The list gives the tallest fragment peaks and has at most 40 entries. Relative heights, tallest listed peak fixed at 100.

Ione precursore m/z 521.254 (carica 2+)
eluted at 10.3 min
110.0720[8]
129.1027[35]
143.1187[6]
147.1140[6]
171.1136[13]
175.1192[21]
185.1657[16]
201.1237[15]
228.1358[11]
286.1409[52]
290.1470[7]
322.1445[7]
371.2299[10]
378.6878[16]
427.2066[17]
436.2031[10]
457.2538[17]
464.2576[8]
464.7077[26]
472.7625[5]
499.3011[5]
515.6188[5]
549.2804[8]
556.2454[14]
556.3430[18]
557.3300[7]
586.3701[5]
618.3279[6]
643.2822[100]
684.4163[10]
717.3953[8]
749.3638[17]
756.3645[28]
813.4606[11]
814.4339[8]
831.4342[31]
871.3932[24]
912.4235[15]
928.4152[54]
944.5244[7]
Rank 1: LGDISEHDR, probability 99%
Modified residues: none; Chemical formula: C42H68N14O17; Calculated mass: 1040.4887 Da; Explained intensity: 61%; Cleavages seen: 8 of 8
Peak labels:
110.0720[8] (H immonium)
129.1027[35] (n/a)
143.1187[6] (a2)
147.1140[6] (n/a)
171.1136[13] (b2)
175.1192[21] (y1)
185.1657[16] (n/a)
201.1237[15] (internal-IS)
228.1358[11] (n/a)
286.1409[52] (b3)
290.1470[7] (y2)
322.1445[7] (y5^2+)
371.2299[10] (n/a)
378.6878[16] (y6^2+)
427.2066[17] (y3)
436.2031[10] (y7^2+)
457.2538[17] (n/a)
464.2576[8] (n/a)
464.7077[26] (y8^2+)
472.7625[5] (n/a)
499.3011[5] (n/a)
515.6188[5] (n/a)
549.2804[8] (n/a)
556.2454[14] (y4)
556.3430[18] (n/a)
557.3300[7] (n/a)
586.3701[5] (n/a)
618.3279[6] (n/a)
643.2822[100] (y5)
684.4163[10] (n/a)
717.3953[8] (n/a)
749.3638[17] (n/a)
756.3645[28] (y6)
813.4606[11] (n/a)
814.4339[8] (n/a)
831.4342[31] (n/a)
871.3932[24] (y7)
912.4235[15] (n/a)
928.4152[54] (y8)
944.5244[7] (n/a)

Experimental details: The sample comes from Desulfofundulus sp. TPOSR. Sample conditions: strain: TPOSR (DSM 110707); genome: GCF_011393055.1; material: cells; treatment: lactate (20 mM) as electron donor; time: mid-exponential phase. The protease here was trypsin. The measurements used Orbitrap Exploris 480 as the mass spectrometer and HCD for fragmentation.